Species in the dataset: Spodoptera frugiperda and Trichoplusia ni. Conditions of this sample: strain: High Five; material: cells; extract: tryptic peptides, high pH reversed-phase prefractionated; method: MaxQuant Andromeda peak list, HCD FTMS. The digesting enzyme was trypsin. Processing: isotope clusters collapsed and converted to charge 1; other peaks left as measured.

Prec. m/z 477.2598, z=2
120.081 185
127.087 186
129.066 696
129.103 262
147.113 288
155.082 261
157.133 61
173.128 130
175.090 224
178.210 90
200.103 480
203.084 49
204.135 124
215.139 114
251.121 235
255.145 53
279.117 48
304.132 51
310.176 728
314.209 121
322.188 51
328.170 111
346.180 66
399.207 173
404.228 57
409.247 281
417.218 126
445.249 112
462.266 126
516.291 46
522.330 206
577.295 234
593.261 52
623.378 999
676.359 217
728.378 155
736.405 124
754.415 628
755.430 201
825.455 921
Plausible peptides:
1. GAAMTLVYK, firm
Calculated monoisotopic mass: 952.5052 Da; Explained intensity: 72%; Cleavages seen: 7 of 8; Neutral mass: 952.505 Da; Residues the ladder does not order: G1-A2
Assigned peaks:
120.081 185 n/a
127.087 186 n/a
129.066 696 b(2)
129.103 262 y(1)-H2O
147.113 288 y(1)
155.082 261 n/a
157.133 61 n/a
173.128 130 n/a
175.090 224 internal AM-CO
178.210 90 n/a
200.103 480 b(3)
203.084 49 internal AM
204.135 124 n/a
215.139 114 internal TL
251.121 235 n/a
255.145 53 n/a
279.117 48 n/a
304.132 51 internal AMT
310.176 728 y(2)
314.209 121 internal TLV
322.188 51 n/a
328.170 111 internal MTL-H2O
346.180 66 internal MTL
399.207 173 n/a
404.228 57 y(7)-H2O++
409.247 281 y(3)
417.218 126 internal AMTL
445.249 112 internal MTLV
462.266 126 n/a
516.291 46 n/a
522.330 206 y(4)
577.295 234 n/a
593.261 52 n/a
623.378 999 y(5)
676.359 217 n/a
728.378 155 n/a
736.405 124 y(6)-H2O
754.415 628 y(6)
755.430 201 n/a
825.455 921 y(7)